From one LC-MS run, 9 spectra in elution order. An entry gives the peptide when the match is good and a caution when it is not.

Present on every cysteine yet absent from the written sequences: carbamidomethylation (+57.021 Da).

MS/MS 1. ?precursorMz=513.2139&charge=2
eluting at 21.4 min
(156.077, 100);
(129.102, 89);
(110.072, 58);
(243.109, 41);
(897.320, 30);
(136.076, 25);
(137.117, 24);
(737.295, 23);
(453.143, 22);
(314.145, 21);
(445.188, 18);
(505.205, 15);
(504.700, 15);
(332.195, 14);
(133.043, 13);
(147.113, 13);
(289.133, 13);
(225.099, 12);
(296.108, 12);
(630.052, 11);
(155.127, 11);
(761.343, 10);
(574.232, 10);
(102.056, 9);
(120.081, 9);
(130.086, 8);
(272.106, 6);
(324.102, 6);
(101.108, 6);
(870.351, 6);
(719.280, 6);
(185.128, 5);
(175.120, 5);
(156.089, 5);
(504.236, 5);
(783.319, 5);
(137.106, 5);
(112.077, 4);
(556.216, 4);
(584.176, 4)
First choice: KCYEMASH, probability 0.99
Molecular formula: C42H64N12O14S2 | Protein: Profilin-1 (PFN1, P07737) | Protein's organism: Homo sapiens | Residues whose order the peaks leave open: none
Peak assignments: 156.08 [y1] | 110.07 [Imm-H] | 243.11 [y2] | 897.32 [y7] | 136.08 [Imm-Y] | 737.30 [y6] | 453.14 [internal CYE] | 314.15 [y3] | 445.19 [y4] | 505.21 [precursor-NH3^2+i] | 504.70 [precursor-NH3^2] | 133.04 [Imm-C(cam)] | 289.13 [b2] | 225.10 [y2-H2O] | 296.11 [internal CY-CO] | 574.23 [y5] | 102.06 [Imm-E] | 272.11 [b2-NH3] | 324.10 [internal CY] | 101.11 [a1] | 870.35 [b7] | 719.28 [y6-H2O] | 783.32 [b6] | 556.22 [y5-H2O]

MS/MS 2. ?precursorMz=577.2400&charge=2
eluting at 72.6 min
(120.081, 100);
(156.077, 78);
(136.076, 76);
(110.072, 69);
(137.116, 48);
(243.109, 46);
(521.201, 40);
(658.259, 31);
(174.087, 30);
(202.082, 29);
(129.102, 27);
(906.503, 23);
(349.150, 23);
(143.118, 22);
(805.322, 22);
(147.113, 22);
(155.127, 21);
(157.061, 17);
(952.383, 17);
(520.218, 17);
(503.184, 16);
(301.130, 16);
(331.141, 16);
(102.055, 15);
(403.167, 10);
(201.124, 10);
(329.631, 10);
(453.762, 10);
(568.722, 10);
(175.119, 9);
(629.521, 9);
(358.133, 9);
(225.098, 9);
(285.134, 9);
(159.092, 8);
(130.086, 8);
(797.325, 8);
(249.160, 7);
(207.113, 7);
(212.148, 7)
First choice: NSFFHYDSH, probability 0.99
Molecular formula: C53H64N14O16 | Protein: Sentrin-specific protease 8 (SENP8, Q96LD8) | Protein's organism: Homo sapiens | Residues whose order the peaks leave open: none
Peak assignments: 120.08 [Imm-F] | 156.08 [y1] | 136.08 [Imm-Y] | 110.07 [Imm-H] | 243.11 [y2] | 521.20 [y4] | 658.26 [y5] | 174.09 [a2] | 202.08 [b2] | 349.15 [b3] | 805.32 [y6] | 520.22 [y8^2] | 503.18 [y4-H2O] | 301.13 [internal HY] | 331.14 [b3-H2O] | 403.17 [y6^2] | 329.63 [y5^2] | 568.72 [precursor-NH3^2] | 358.13 [y3] | 225.10 [y2-H2O] | 285.13 [internal FH]

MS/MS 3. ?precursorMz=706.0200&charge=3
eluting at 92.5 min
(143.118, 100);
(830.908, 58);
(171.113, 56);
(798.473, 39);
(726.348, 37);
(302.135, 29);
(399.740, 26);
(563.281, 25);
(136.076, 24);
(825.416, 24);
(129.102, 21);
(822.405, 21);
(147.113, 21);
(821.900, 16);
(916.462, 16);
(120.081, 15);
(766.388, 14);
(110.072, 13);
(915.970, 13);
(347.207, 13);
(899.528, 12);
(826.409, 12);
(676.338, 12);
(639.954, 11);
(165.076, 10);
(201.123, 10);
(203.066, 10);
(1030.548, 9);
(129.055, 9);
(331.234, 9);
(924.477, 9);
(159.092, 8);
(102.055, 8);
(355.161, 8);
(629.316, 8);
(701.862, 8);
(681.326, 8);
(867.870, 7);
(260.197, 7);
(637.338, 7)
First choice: [Carbamyl]-NKAVEEEDKMTPEQLAIK, probability 0.90
Molecular formula: C89H150N24O33S | Protein: 26S proteasome non-ATPase regulatory subunit 14 (PSMD14, O00487) | Protein's organism: Homo sapiens | Residues whose order the peaks leave open: N1-K2, A3-V4, D8-M10, P12-L15
Peak assignments: 830.91 [y14^2] | 798.47 [y7] | 399.74 [y7^2] | 129.10 [y1-H2O] | 822.41 [y14-H2O^2+i] | 147.11 [y1] | 821.90 [y14-H2O^2] | 766.39 [y13^2] | 915.97 [y16^2] | 899.53 [y8] | 331.23 [y3] | 102.06 [Imm-E] | 355.16 [internal PEQ] | 701.86 [y12^2] | 260.20 [y2] | 637.34 [y11^2]

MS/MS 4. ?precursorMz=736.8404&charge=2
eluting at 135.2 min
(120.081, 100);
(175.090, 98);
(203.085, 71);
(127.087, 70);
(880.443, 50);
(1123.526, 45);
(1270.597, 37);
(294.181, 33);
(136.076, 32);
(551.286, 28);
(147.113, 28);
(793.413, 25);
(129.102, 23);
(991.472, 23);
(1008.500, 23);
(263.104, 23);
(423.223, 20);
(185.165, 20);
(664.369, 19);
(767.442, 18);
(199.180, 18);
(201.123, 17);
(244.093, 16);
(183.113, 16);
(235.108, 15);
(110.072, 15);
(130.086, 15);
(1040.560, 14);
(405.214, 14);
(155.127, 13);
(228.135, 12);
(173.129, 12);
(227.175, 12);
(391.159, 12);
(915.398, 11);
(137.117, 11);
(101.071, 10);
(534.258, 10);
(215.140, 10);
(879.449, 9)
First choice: AMFDQSQ[Deamidated]IQEFK, probability 0.99
Molecular formula: C65H97N15O22S | Residues whose order the peaks leave open: A1-M2
Peak assignments: 120.08 [Imm-F] | 175.09 [a2] | 203.09 [b2] | 880.44 [y7] | 1123.53 [y9] | 1270.60 [y10] | 294.18 [y2] | 551.29 [y4] | 147.11 [y1] | 793.41 [y6] | 129.10 [y1-H2O] | 991.47 [y8-NH3] | 1008.50 [y8] | 263.10 [internal FD] | 423.22 [y3] | 664.37 [y5] | 244.09 [internal DQ] | 235.11 [internal FD-CO] | 130.09 [y1-NH3] | 405.21 [y3-H2O] | 391.16 [internal FDQ] | 101.07 [Imm-Q] | 534.26 [y4-NH3]

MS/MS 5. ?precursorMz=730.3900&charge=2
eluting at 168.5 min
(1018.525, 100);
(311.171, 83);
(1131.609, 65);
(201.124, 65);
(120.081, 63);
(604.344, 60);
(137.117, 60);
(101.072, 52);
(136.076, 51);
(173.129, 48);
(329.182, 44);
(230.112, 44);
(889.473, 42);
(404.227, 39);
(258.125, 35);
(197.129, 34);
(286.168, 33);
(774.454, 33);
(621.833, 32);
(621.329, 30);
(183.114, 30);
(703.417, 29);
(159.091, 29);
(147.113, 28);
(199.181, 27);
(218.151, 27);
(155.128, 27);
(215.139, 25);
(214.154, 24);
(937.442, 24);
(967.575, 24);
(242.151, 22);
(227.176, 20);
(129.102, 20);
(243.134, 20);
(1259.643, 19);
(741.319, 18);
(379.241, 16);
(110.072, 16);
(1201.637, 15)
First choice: VTQIEDAVSLWAK, probability 0.90
Molecular formula: C66H106N16O21 | Protein: Splicing factor 3A subunit 3 (SF3A3, Q12874) | Protein's organism: Homo sapiens | Residues whose order the peaks leave open: V1-T2, S9-L10
Peak assignments: 1018.53 [y9] | 311.17 [b3-H2O] | 1131.61 [y10] | 201.12 [b2] | 604.34 [y5] | 101.07 [Imm-Q] | 173.13 [a2] | 329.18 [b3] | 230.11 [internal TQ] | 889.47 [y8] | 404.23 [y3] | 258.13 [internal WA] | 774.45 [y7] | 621.83 [y11-NH3^2] | 621.33 [y11-H2O^2] | 183.11 [b2-H2O] | 703.42 [y6] | 159.09 [Imm-W] | 147.11 [y1] | 218.15 [y2] | 215.14 [internal IE-CO] | 214.15 [internal QI-CO] | 242.15 [internal QI] | 129.10 [y1-H2O] | 243.13 [internal IE] | 1259.64 [y11]

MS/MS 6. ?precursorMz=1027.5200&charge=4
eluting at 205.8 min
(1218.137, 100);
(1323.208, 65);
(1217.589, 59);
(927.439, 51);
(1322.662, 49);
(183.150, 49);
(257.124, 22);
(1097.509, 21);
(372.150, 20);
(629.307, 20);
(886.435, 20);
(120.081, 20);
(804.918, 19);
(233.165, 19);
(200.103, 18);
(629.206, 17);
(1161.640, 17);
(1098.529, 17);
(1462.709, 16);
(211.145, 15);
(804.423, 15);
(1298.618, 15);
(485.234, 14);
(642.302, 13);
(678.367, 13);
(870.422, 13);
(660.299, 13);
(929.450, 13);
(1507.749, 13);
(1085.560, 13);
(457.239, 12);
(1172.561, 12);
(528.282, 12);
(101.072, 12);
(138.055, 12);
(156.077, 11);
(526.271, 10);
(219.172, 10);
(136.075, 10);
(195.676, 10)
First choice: AQSGLAFQQTSNTQPIPILYEHQLGQASGLGGSQLIDTH via the M+1 peak, probability 0.45 / AQSGLAFQQTSNTQPIPILYEHQLGQ[Deamidated]ASGLGGSQLIDTH, probability 0.10 / AQSGLAFQQTSNTQPIPILYEHQ[Deamidated]LGQASGLGGSQLIDTH, probability 0.10 / AQSGLAFQQTSN[Deamidated]TQPIPILYEHQLGQASGLGGSQLIDTH, probability 0.05
Peak assignments for the leading candidate: 927.44 [y9] | 257.12 [y2] | 372.15 [y3] | 120.08 [Imm-F] | 200.10 [b2] | 1462.71 [b14] | 485.23 [y4] | 870.42 [y8] | 457.24 [b5] | 528.28 [b6] | 101.07 [Imm-Q] | 156.08 [y1] | 136.08 [Imm-Y]

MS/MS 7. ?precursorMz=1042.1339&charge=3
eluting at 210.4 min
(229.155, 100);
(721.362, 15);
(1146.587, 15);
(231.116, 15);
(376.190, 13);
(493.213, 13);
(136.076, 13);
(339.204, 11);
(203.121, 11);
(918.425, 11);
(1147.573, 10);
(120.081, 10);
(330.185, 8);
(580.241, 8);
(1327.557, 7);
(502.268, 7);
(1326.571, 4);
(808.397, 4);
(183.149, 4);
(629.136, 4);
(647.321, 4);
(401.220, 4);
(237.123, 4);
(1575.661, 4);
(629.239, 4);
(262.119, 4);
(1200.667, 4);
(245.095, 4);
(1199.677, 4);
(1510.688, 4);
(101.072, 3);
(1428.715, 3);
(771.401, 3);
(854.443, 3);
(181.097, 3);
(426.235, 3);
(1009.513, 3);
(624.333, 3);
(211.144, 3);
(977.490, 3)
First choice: MVVATYTCDQCGAETYQPIQSPTFM[Oxidation]PL, probability 0.90
Molecular formula: C135H206N32O45S4 | Protein: DNA replication licensing factor MCM7 (MCM7, P33993) | Protein's organism: Homo sapiens | Residues whose order the peaks leave open: M1-V2, Y6-Q17, P18-Q20, P22-F24, P26-L27
Peak assignments: 229.16 [y2] | 721.36 [y6] | 1146.59 [y10] | 231.12 [b2] | 376.19 [y3] | 493.21 [internal PTFM[Oxidation]] | 136.08 [Imm-Y] | 339.20 [internal QPI] | 203.12 [a2] | 120.08 [Imm-F] | 330.19 [b3] | 502.27 [b5] | 808.40 [y7] | 647.32 [b6-H2O] | 401.22 [b4] | 245.10 [internal M[Oxidation]P] | 101.07 [Imm-Q] | 426.24 [internal PIQS] | 624.33 [internal PIQSPT] | 211.14 [y2-H2O]

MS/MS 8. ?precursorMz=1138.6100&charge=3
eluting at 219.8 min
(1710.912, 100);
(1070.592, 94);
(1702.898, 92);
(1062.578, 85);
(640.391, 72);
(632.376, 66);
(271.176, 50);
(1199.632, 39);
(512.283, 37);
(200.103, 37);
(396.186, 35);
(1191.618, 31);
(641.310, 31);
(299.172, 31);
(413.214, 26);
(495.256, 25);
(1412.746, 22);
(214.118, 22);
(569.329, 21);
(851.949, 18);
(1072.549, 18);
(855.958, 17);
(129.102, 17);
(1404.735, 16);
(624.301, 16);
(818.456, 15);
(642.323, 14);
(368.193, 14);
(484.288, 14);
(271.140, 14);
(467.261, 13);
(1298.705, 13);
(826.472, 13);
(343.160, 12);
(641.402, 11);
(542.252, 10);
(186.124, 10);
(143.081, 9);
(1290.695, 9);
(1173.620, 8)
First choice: [Acetyl]-DEVTVTEDKINALIKAAGVNVEPFWPGLFAK, probability 0.45 / DEVTVTEDK[Acetyl]INALIKAAGVNVEPFWPGLFAK, probability 0.15
Peak assignments for the leading candidate: 1702.90 [y16] | 1062.58 [y9] | 632.38 [y6] | 271.18 [internal KAA] | 200.10 [internal AAG] | 1191.62 [y10] | 299.17 [internal INA] | 851.95 [y16^2] | 129.10 [y1-H2O] | 1404.74 [y12] | 818.46 [y7] | 271.14 [internal GVN] | 343.16 [internal NVE] | 1290.70 [y11] | 1173.62 [y10-H2O]

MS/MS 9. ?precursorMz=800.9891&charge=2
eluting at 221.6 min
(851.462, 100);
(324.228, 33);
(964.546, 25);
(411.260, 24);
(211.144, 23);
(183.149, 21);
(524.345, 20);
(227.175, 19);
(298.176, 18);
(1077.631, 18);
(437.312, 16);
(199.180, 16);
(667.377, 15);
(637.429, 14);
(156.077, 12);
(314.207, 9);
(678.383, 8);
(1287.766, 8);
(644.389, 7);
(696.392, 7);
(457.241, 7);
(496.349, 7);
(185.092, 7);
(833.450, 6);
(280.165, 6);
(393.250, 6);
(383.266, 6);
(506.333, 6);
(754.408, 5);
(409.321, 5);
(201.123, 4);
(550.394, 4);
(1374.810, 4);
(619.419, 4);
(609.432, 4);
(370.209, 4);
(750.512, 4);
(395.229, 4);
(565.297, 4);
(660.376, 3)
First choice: LLSPILLPSPISTLH, probability 0.99
Molecular formula: C76H129N17O20 | Protein: Protein HIRA (HIRA, P54198) | Protein's organism: Homo sapiens | Residues whose order the peaks leave open: P10-I11, T13-L14
Peak assignments: 851.46 [y8] | 324.23 [internal PIL] | 964.55 [y9] | 411.26 [b4] | 211.14 [internal PI] | 183.15 [internal PI-CO] | 524.35 [b5] | 227.18 [b2] | 298.18 [internal LSP] | 1077.63 [y10] | 437.31 [internal PILL] | 199.18 [a2] | 667.38 [y6] | 637.43 [b6] | 156.08 [y1] | 314.21 [b3] | 1287.77 [y12] | 644.39 [y12^2] | 457.24 [y4] | 496.35 [a5] | 185.09 [internal SP] | 833.45 [y8-H2O] | 280.17 [internal LSP-H2O] | 393.25 [b4-H2O] | 383.27 [a4] | 506.33 [b5-H2O] | 754.41 [y7] | 201.12 [internal LS] | 1374.81 [y13] | 619.42 [b6-H2O] | 609.43 [a6] | 370.21 [y3] | 750.51 [b7] | 395.23 [internal LPSP]

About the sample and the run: The sample under study is from Homo sapiens. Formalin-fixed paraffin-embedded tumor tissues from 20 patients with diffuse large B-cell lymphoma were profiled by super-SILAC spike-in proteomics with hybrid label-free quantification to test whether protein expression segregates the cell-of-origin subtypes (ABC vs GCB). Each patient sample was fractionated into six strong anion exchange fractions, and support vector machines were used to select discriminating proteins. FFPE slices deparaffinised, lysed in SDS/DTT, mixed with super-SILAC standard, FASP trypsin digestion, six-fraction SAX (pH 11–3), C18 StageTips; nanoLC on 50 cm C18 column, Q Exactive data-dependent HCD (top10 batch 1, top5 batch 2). Recorded for this sample: material: formalin-fixed paraffin-embedded tumor tissue; clinical group: diffuse large B-cell lymphoma; mixed: patient tumor and super-SILAC cell line standard; extract: tryptic peptides, strong anion exchange fractionation. The fragmentation method was HCD.